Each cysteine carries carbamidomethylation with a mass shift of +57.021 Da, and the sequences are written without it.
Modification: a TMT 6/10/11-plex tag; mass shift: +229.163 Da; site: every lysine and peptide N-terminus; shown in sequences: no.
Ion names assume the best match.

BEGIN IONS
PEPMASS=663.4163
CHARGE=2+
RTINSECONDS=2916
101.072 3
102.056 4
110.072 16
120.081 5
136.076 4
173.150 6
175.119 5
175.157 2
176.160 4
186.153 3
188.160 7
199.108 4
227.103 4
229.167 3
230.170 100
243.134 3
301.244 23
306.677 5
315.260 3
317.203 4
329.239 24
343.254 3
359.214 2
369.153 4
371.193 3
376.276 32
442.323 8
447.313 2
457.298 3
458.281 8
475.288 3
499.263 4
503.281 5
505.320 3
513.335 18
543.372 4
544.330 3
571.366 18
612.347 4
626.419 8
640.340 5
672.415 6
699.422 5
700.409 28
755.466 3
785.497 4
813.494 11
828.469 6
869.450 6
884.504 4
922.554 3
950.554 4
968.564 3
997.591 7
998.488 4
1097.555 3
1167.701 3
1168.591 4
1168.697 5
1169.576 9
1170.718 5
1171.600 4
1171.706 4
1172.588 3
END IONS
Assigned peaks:
| m/z | ion |
|---|---|
| 376.276 | y1+ +K |
| 513.335 | y2+ +H |
| 626.419 | y3+ +L |
| 755.466 | y4+ +E |
| 884.504 | y5+ +E |
| 997.591 | y6+ +L |
| 329.239 | b1+ +V |
| 442.323 | b2+ +L |
| 571.366 | b3+ +E |
| 700.409 | b4+ +E |
| 813.494 | b5+ +L |
| 950.554 | b6+ +H |
| 301.244 | a1+ |
| 543.372 | a3+ |
| 672.415 | a4+ |
| 785.497 | a5+ |
| 922.554 | a6+ |
| 243.134 | int(LE) |
| 102.056 | immonium E |
| 110.072 | immonium H |
| 230.170 | cleaved tag |
Interpretation: VLEELHK, probability 99%
Modified residues: only the fixed ones | Formula: C55[13C]8H106N12[15N]2O16 | Calculated mass: 1324.8120 Da | Mass error: +4.5 ppm | Intensity explained: 65% | Source protein: Tropomyosin 1, alpha (Tpm1, F8WID5) | Location: 60-66 | Precursor neutral mass: 1324.818 Da | Residues the ladder does not order: none

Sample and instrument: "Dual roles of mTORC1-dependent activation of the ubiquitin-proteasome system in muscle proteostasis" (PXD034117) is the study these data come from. The sample was prepared from Mus musculus. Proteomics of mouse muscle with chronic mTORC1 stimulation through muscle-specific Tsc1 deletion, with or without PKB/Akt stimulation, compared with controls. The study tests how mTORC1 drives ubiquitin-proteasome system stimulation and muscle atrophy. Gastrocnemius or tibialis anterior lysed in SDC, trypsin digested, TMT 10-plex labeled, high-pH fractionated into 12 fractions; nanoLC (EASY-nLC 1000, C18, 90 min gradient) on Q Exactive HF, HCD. Experimental condition: material: skeletal muscle. Cleaved with trypsin. Spectra from Q Exactive HF.